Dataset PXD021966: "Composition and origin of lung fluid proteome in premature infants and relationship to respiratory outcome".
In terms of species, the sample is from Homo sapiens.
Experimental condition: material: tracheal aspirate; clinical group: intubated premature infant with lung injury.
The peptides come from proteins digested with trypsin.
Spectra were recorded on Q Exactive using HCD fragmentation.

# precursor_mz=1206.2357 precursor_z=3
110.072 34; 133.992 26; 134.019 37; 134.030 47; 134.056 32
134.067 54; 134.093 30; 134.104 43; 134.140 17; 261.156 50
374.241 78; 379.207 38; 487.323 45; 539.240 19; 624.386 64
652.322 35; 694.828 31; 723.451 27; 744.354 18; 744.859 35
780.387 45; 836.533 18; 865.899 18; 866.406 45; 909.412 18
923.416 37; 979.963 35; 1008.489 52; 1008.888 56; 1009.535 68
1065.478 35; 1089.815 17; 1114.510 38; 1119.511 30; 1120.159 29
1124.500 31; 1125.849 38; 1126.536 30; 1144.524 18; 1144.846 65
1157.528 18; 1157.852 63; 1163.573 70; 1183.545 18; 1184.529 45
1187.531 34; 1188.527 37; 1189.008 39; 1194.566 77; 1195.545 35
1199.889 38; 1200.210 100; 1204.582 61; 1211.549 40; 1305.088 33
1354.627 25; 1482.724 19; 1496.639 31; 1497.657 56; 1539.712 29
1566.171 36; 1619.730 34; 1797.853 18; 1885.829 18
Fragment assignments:
1200.210: precursor-H2O+++
374.241: y3
1194.566: b10
1144.846: y29+++
624.386: y5
1008.489: b9
261.156: y2
487.323: y4
780.387: b7
1189.008: b21++
379.207: b4
923.416: b17++
979.963: b18++
652.322: b6
1065.478: y18++
110.072: Imm-H
1619.730: y27++
1305.088: y22++
694.828: b12++
1124.500: b20++
1539.712: y26++
723.451: y6
1354.627: y23++
539.240: b5
1183.545: y20++
865.899: b16++
909.412: b8
744.354: b13++
836.533: y7
Best candidate: ALGHC[Carbamidomethyl]LQEVWGHVGADDLC[Carbamidomethyl]Q[Deamidated]EC[Carbamidomethyl]EDIVHILNK - probable
Modifications: carbamidomethylation on C5, carbamidomethylation on C19, deamidation on Q20 and carbamidomethylation on C22
Molecular formula: C154H238N44O51S3
Calculated mass: 3615.6545 Da
Error: +8.5 ppm
Intensity explained: 47%
Cleavages seen: 22 of 30
From protein: Pulmonary surfactant-associated protein B (SFTPB, P07988)
Protein positions: 51-81
Taxon: Homo sapiens
Observed mass: 3615.685 Da
Order taken from the database: A1-L2, G3-H4, G14-D16, C19-Q20, C22-D24, N30-K31